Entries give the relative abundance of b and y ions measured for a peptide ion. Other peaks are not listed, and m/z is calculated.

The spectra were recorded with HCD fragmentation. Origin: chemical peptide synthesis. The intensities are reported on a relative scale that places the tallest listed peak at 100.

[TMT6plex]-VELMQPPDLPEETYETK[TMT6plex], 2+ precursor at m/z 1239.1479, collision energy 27
329.239  6 <b1>
376.276  6 <y1>
458.281  10 <b2>
477.323  7 <y2>
571.365  13 <b3>
606.366  4 <y3>
702.406  24 <b4>
769.429  2 <y4>
824.419  17 <y12 2+>
830.464  100 <b5>
870.477  4 <y5>
927.517  4 <b6>
999.520  2 <y6>
1139.597  12 <b8>
1225.615  11 <y8>
1252.681  6 <b9>
1338.699  11 <y9>
1453.726  1 <y10>
1550.779  3 <y11>
1647.832  22 <y12>
1775.890  1 <y13>

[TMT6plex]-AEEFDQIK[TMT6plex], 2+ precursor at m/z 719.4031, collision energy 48
301.207  90 <b1>
376.276  74 <y1>
430.250  100 <b2>
489.360  19 <y2>
559.292  83 <b3>
617.418  15 <y3>
706.361  17 <b4>
732.445  6 <y4>
821.388  89 <b5>
949.446  12 <b6>

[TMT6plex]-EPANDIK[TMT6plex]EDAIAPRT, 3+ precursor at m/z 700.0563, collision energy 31
359.213  78 <b1>
373.219  10 <y3>
444.257  9 <y4>
456.266  2 <b2>
557.341  3 <y5>
613.861  12 <b7 2+>
615.356  8 <y9 2+>
628.378  57 <y6>
641.346  3 <b4>
671.898  100 <y10 2+>
678.382  13 <b8 2+>
729.412  6 <y11 2+>
735.896  70 <b9 2+>
743.405  7 <y7>
756.373  36 <b5>
771.414  14 <b10 2+>
786.433  3 <y12 2+>
821.952  1 <y13 2+>
827.956  12 <b11 2+>
863.475  17 <b12 2+>
869.457  2 <b6>
870.478  43 <y14 2+>
872.447  4 <y8>

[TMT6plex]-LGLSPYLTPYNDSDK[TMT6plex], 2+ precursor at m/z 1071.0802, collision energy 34
343.254  40 <b1>
376.276  100 <y1>
400.276  38 <b2>
491.303  9 <y2>
513.360  71 <b3>
578.335  64 <y3>
600.392  96 <b4>
693.362  9 <y4>
771.388  3 <y11 2+>
807.405  12 <y5>
860.508  27 <b6>
970.468  4 <y6>
973.592  35 <b7>
1067.521  88 <y7>
1074.640  40 <b8>
1168.568  28 <y8>
1281.652  12 <y9>
1334.756  2 <b10>
1444.716  3 <y10>
1541.769  21 <y11>
1563.826  5 <b12>
1628.801  6 <y12>

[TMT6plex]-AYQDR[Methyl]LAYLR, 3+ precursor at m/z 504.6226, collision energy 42
175.119  100 <y1>
288.203  10 <y2>
301.207  37 <b1>
403.256  39 <y6 2+>
439.240  18 <b5 2+>
451.266  25 <y3>
460.769  2 <y7 2+>
464.271  34 <b2>
495.782  11 <b6 2+>
522.303  56 <y4>
524.799  3 <y8 2+>
531.301  43 <b7 2+>
592.329  17 <b3>
606.330  8 <y9 2+>
612.832  23 <b8 2+>
635.388  43 <y5>
707.356  33 <b4>

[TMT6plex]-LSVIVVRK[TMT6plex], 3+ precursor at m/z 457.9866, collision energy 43
266.692  3 <y2 2+>
316.226  3 <y3 2+>
343.254  38 <b1>
365.760  5 <y4 2+>
376.276  72 <y1>
422.303  5 <y5 2+>
430.286  74 <b2>
471.837  3 <y6 2+>
498.842  5 <b7 2+>
515.353  49 <y7 2+>
529.355  100 <b3>
532.377  3 <y2>
631.445  3 <y3>
642.439  51 <b4>
730.514  5 <y4>
741.507  18 <b5>
840.576  5 <b6>
843.598  5 <y5>
1029.698  8 <y7>

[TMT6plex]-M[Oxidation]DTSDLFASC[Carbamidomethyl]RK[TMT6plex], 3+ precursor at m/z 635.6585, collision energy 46
266.692  8 <y2 2+>
346.707  12 <y3 2+>
376.276  100 <y1>
377.206  5 <b1>
390.223  8 <y4 2+>
425.742  9 <y5 2+>
492.233  6 <b2>
499.276  14 <y6 2+>
532.377  3 <y2>
555.818  82 <y7 2+>
593.280  4 <b3>
613.332  15 <y8 2+>
656.848  43 <y9 2+>
680.312  3 <b4>
692.407  5 <y3>
707.372  17 <y10 2+>
764.885  9 <y11 2+>
779.440  11 <y4>
795.339  25 <b5>
850.477  19 <y5>
908.423  6 <b6>
997.545  16 <y6>
1110.629  9 <y7>
1225.656  4 <y8>
1312.688  5 <y9>
1529.693  6 <b11>